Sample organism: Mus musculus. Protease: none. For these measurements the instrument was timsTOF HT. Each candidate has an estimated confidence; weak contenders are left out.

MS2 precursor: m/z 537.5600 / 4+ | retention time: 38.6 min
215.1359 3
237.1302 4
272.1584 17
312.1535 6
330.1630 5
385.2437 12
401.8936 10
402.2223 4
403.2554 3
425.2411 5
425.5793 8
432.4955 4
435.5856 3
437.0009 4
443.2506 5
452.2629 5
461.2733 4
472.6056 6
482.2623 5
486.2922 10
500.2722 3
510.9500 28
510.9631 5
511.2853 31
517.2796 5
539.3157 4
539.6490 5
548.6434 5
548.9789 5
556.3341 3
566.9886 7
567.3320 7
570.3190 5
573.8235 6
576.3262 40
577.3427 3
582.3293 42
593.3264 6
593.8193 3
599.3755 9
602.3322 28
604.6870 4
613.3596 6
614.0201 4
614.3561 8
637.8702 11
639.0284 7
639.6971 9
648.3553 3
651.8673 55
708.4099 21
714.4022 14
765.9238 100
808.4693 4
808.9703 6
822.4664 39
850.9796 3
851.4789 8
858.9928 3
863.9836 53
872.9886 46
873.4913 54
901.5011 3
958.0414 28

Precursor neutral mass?
By the relation M = (m/z − 1.00728) × 4, M is 2146.211 Da.

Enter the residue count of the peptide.
Peptide length = 20 residues.

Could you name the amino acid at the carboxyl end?
T, that is, threonine.

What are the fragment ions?
403.26 is y4 | 452.26 is b4 | 517.28 is b9^2+ | 573.82 is b10^2+ +L | 602.33 is b11^2+ +G | 401.89 is b11^3+ | 651.87 is b12^2+ +V | 708.41 is b13^2+ +L | 472.61 is b13^3+ | 765.92 is b14^2+ +D | 510.95 is b14^3+ | 822.47 is b15^2+ +I | 548.64 is b15^3+ | 872.99 is b16^2+ +T | 582.33 is b16^3+ | 958.04 is b18^2+ +IG | 639.03 is b18^3+ | 215.14 is y2-H2O | 272.16 is y3-H2O | 385.24 is y4-H2O | 486.29 is y5-H2O | 599.38 is y6-H2O | 714.40 is y7-H2O | 593.33 is b11-H2O^2+ | 593.82 is b11-NH3^2+ | 863.98 is b16-H2O^2+ | 312.15 is internal DIT-H2O | 330.16 is internal DIT | 443.25 is internal LDIT | 511.29 is b14^3+ 13C | 548.98 is b15^3+ 13C | 873.49 is b16^2+ 13C

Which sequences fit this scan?
VHSKPAREQLGVLDITIGLT
Confidence: 0.99